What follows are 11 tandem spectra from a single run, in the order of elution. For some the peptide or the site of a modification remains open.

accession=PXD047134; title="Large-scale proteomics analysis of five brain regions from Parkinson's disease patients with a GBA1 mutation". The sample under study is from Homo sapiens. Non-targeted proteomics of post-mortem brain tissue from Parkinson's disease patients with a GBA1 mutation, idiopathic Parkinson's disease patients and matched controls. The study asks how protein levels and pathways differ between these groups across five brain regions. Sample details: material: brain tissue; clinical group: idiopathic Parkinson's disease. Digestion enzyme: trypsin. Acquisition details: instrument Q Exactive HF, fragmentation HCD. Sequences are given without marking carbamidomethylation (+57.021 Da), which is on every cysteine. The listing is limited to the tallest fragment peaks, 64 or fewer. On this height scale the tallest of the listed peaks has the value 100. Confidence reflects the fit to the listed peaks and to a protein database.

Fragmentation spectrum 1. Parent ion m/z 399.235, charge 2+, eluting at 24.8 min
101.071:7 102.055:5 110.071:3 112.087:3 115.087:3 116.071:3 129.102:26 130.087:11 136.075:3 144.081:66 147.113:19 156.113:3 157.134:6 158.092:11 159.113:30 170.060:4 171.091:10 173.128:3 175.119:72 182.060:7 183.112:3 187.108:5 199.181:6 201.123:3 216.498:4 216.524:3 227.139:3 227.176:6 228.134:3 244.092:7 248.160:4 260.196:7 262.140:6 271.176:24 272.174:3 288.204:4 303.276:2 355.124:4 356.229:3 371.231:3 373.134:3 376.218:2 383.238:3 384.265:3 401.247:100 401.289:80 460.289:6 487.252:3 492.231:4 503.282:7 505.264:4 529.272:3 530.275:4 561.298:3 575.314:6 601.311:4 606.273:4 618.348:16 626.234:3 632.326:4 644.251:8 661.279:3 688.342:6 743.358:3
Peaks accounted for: none
Peptide: no reliable match

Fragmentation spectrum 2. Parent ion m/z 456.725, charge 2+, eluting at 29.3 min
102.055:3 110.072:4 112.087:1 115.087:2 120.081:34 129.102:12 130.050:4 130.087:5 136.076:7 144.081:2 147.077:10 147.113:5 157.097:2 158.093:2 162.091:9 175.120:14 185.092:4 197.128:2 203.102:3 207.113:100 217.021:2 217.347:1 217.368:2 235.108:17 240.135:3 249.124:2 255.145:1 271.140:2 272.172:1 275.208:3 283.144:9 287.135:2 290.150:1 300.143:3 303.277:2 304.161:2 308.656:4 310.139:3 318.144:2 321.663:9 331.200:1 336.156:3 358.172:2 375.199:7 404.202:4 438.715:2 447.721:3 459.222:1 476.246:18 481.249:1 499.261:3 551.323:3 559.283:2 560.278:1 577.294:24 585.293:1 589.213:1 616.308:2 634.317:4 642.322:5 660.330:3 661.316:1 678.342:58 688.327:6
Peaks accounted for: 102.055 (imm E) | 112.087 (imm R-NH3) | 136.076 (imm Y) | 158.093 (y1-NH3) | 175.120 (y1) | 207.113 (a2) | 235.108 (b2) | 287.135 (y2-NH3) | 304.161 (y2) | 318.144 (b3-H2O) | 336.156 (b3) | 447.721 (precursor-H2O 2+) | 559.283 (y5-H2O) | 577.294 (y5) | 660.330 (y6-H2O) | 661.316 (y6-NH3) | 678.342 (y6)
Peptide: YATSVSER
Posterior probability: 70%

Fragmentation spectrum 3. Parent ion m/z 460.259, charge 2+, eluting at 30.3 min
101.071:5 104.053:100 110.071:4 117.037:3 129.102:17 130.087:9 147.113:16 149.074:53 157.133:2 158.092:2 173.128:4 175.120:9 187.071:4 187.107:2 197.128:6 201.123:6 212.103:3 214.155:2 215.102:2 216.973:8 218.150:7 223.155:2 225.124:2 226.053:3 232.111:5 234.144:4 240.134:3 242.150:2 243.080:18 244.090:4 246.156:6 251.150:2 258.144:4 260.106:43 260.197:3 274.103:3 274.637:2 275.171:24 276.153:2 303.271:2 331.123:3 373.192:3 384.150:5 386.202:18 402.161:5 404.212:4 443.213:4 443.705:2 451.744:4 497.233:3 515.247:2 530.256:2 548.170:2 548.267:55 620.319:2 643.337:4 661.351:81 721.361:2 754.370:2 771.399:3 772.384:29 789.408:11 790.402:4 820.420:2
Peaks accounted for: none
Peptide: no peptide assigned
Some peaks fit a peptide that may have been co-isolated: MQLSGEGAK (2+), giving 147.113 (y1) | 218.150 (y2) | 260.106 (b2) | 275.171 (y3) | 373.192 (b3) | 404.212 (y4) | 548.267 (y6) | 661.351 (y7) | 789.408 (y8)

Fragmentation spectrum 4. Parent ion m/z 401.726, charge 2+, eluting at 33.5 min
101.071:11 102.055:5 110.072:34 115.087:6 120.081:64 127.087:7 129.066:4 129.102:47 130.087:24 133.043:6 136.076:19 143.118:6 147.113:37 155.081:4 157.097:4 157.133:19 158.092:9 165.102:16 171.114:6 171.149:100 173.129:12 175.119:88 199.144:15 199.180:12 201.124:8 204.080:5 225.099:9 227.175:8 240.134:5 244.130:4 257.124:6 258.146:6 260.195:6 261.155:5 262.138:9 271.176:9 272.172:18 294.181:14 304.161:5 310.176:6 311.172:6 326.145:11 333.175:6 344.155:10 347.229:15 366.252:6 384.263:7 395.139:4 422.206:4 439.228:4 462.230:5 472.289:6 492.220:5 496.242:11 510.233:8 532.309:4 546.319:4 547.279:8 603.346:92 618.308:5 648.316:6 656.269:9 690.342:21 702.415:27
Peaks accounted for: 102.055 (imm E) | 115.087 (a2) | 158.092 (y1-NH3) | 175.119 (y1) | 366.252 (b4-H2O) | 384.263 (b4) | 547.279 (y4)
Peptide: AALKEDR
Posterior probability: 35%

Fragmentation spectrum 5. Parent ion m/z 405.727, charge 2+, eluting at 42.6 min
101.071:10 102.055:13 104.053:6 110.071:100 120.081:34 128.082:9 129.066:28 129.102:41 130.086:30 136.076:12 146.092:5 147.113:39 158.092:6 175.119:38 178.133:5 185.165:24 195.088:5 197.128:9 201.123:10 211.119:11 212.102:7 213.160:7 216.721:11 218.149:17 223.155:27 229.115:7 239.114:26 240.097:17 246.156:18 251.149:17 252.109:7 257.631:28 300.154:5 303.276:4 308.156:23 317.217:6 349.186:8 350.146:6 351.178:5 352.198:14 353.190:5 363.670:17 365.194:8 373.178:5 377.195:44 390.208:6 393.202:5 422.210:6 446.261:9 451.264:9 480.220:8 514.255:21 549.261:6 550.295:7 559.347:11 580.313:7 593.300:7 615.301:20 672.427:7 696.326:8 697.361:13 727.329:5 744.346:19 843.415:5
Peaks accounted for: 110.071 (imm H) | 129.102 (y1-H2O) | 130.086 (y1-NH3) | 147.113 (y1) | 201.123 (a2) | 229.115 (b2) | 300.154 (b3) | 349.186 (y6 2+) | 365.194 (internal HLN) | 550.295 (b5) | 697.361 (y6)
Peptide: IDAHLNK
Posterior probability: 55%
Other possibilities: HQVDLAK [5%]
Different peptides fit this precursor.
Apparently also in the isolation window: QQLVETHMAR (3+), giving 175.119 (y1) | 246.156 (y2) | 377.195 (y3) | 514.255 (y4) | 615.301 (y5) | 744.346 (y6) | 843.415 (y7)

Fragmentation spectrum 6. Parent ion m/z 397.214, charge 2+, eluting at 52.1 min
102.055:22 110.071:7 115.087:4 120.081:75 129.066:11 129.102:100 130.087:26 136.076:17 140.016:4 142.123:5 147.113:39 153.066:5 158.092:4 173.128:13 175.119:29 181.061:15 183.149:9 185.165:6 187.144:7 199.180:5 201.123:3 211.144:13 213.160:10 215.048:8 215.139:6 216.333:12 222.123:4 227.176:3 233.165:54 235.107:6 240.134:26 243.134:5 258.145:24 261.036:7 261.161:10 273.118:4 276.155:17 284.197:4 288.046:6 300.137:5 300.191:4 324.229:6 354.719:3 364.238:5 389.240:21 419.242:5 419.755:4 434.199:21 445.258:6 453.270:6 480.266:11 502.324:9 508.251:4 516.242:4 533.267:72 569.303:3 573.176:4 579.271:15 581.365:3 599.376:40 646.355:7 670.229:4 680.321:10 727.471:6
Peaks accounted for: 120.081 (imm F) | 158.092 (y1-NH3) | 175.119 (y1) | 233.165 (a2) | 261.161 (b2) | 273.118 (y2-NH3) | 434.199 (y4) | 516.242 (y5-NH3) | 533.267 (y5) | 646.355 (y6)
Peptide: FIVGSDR
Posterior probability: 70%

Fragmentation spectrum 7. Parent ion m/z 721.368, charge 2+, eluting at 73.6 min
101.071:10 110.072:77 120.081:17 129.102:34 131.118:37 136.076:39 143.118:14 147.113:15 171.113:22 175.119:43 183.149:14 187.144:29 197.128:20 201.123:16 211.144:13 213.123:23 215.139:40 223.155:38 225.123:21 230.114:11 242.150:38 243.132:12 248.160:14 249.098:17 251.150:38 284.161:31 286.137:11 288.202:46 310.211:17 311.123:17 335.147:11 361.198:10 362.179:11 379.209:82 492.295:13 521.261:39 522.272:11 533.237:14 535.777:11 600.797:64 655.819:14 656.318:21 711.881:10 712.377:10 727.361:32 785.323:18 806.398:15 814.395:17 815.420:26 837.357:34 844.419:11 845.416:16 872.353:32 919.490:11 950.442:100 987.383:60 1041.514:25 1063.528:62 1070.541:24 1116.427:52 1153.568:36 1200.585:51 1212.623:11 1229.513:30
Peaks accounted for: none
Peptide: none found
Some peaks fit a peptide that may have been co-isolated: LTLEDSGTYECR (2+), giving 175.119 (y1) | 215.139 (b2) | 335.147 (y2) | 785.323 (y6) | 872.353 (y7) | 987.383 (y8) | 1116.427 (y9) | 1229.513 (y10)

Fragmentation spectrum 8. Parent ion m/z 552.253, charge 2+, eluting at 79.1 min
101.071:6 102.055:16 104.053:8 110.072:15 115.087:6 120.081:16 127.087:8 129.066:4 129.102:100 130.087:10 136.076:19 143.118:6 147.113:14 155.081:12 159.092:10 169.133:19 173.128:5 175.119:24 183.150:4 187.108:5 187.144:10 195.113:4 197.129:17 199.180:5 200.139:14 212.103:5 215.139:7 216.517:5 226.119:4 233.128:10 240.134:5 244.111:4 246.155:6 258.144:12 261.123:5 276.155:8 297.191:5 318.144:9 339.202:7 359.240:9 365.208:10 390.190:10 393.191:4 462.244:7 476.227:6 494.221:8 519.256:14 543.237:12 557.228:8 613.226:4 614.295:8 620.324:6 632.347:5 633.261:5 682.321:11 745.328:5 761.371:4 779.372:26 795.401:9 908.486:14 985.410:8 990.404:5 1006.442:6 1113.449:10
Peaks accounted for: none
Peptide: no reliable match

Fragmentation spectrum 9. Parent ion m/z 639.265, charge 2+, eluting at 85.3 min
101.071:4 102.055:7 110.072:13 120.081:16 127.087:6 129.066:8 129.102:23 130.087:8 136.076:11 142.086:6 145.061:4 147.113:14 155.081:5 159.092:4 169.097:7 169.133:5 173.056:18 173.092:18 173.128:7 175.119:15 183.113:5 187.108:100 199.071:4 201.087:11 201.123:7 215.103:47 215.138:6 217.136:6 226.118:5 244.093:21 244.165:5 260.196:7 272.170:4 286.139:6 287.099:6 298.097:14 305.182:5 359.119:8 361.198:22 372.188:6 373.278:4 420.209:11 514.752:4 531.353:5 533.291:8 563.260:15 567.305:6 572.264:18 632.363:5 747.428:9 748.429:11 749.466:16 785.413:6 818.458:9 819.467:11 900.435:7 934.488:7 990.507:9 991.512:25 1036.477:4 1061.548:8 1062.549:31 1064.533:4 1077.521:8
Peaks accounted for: none
Peptide: unknown
Some peaks fit a peptide that may have been co-isolated: DVAGDASESALLK (2+), giving 147.113 (y1) | 215.103 (b2) | 260.196 (y2) | 286.139 (b3) | 373.278 (y3) | 531.353 (y5) | 747.428 (y7) | 818.458 (y8) | 990.507 (y10) | 1061.548 (y11)

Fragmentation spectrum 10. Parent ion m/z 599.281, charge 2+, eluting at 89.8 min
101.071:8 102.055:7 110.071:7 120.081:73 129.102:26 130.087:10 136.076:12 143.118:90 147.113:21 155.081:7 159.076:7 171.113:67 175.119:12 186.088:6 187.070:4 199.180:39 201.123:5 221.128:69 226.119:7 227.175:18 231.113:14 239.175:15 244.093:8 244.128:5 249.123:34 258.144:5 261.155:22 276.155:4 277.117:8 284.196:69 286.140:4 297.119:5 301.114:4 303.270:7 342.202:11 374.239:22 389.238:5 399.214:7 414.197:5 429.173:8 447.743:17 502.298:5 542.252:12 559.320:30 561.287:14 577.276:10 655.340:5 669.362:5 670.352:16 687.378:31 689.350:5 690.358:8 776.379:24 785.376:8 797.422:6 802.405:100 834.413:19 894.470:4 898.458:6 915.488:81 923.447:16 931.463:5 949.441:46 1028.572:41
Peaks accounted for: none
Peptide: not identified

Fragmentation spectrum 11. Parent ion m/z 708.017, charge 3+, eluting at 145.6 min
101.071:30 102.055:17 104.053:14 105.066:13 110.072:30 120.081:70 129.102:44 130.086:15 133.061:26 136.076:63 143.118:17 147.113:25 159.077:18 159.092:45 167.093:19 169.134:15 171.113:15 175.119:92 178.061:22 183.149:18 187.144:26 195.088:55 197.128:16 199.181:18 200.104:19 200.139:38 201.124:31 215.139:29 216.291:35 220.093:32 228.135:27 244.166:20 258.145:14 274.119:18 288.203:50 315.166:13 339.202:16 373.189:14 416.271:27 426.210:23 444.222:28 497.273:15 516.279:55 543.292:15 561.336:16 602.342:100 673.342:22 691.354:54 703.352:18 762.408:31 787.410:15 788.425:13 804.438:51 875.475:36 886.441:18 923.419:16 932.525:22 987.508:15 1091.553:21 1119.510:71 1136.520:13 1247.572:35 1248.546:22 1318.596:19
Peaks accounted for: none
Peptide: none found